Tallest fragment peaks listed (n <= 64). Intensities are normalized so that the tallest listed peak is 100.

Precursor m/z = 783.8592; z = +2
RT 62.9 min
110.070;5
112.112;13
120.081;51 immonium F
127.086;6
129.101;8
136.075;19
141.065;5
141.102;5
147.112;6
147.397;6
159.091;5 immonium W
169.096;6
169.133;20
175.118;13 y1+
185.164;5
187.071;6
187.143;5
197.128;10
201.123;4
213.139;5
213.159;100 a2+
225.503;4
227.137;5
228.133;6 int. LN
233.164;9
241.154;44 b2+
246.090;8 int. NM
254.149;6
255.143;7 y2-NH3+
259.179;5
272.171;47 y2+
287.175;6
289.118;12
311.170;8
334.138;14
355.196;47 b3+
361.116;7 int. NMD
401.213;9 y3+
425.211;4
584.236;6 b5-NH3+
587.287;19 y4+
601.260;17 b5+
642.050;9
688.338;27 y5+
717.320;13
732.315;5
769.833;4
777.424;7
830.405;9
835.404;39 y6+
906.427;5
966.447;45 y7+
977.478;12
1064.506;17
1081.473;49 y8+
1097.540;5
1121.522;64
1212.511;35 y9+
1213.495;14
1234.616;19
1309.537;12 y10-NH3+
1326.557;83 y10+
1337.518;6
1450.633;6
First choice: (+26.02)-TLNMDMFTWEPR 75%

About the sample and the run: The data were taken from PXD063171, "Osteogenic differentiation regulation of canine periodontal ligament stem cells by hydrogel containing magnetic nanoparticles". Sample source (organism): Canis lupus lupus. The study tests whether an injectable silk fibroin hydrogel containing magnetic nanohydroxyapatite and/or osteogenic growth peptide promotes osteogenic differentiation of canine periodontal ligament stem cells. Proteomics of cells cultured with the different hydrogel formulations was used to identify the signalling pathways involved. Experimental condition: material: periodontal ligament stem cells. Proteolytic enzyme: trypsin. Note that the instrument was Q Exactive.